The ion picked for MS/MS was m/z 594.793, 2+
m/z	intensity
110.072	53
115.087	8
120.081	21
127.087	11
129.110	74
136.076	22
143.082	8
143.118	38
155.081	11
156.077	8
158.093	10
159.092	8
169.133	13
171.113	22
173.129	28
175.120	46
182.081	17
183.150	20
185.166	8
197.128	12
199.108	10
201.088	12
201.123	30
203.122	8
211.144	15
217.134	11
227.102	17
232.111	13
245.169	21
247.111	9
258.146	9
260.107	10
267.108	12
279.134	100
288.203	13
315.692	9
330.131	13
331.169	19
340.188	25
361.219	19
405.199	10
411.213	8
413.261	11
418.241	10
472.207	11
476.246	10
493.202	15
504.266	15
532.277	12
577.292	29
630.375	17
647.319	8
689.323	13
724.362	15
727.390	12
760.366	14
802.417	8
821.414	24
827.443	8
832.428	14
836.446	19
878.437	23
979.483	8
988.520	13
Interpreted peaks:
mz,ion
182.081,y1
279.134,y2
143.082,b2
472.207,b5
115.087,a2
136.076,immonium Y
What it could be:
- AAAEEVPIEPY | 0.55

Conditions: Sample: Homo sapiens. The sample: material: brain tissue, entorhinal cortex; clinical group: Alzheimer's disease (Braak stage III-IV); extract: NAS-d3 chemical acetylation, unenriched peptides (global proteome and acetylome). The sample was digested using trypsin. Instrument: Q Exactive HF, HCD.